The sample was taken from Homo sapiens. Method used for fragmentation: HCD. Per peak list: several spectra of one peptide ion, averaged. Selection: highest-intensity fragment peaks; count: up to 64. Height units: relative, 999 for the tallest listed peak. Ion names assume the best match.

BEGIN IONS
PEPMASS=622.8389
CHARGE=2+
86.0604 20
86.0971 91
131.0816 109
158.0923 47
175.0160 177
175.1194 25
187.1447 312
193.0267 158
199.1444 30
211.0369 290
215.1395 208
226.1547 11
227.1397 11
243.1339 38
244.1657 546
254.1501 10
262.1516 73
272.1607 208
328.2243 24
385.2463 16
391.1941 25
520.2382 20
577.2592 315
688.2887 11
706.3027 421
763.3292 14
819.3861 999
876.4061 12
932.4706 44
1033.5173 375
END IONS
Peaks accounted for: 175.1194 -> y(1), 262.1516 -> y(2), 391.1941 -> y(3), 520.2382 -> y(4), 577.2592 -> y(5), 706.3027 -> y(6), 819.3861 -> y(7), 932.4706 -> y(8), 158.0923 -> y(1)-NH3, 688.2887 -> y(6)-H2O, 215.1395 -> int LE-CO, 243.1339 -> int LE, 86.0971 -> imm. L/I
Possible peptides:
* RRLLEGEESR (99%)
PTMs: none
Formula: C50H89N19O18
Theoretical neutral mass: 1243.6633 Da
Matched intensity: 50%